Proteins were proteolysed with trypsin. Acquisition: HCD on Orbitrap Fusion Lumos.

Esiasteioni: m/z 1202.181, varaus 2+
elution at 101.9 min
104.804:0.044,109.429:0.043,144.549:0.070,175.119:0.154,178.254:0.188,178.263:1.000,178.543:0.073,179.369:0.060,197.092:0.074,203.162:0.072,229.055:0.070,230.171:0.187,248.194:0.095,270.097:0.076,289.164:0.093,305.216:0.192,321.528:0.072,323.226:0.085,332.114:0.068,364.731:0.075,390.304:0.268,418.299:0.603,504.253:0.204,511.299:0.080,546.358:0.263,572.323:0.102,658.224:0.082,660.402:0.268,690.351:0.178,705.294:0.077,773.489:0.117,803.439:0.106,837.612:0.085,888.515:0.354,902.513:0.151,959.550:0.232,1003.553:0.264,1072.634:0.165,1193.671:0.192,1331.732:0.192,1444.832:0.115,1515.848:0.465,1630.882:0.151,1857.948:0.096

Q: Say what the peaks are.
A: y1 175.119; y2 289.164; intact tag 305.216; a1 390.304; b1 418.299; y4 504.253; b2 546.358; b3 660.402; y6 690.351; b4 773.489; y7 803.439; b5 888.515; y8 902.513; b6 959.550; y9 1003.553; b7 1072.634; precursor-NH3++ 1193.671; y12 1331.732; y13 1444.832; y14 1515.848; y15 1630.882

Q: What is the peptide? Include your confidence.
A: [TMTpro]-LQNLDALTNLTVLSVQSNR
Estimated probability: 0.99
Not ruled out: nothing close

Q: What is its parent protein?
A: Protein phosphatase 1 regulatory subunit 7 (Ppp1r7, Q3UM45), residues 224 to 242.

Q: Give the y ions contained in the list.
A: y1, y2, y4, y6, y7, y8, y9, y12, y13, y14 and y15.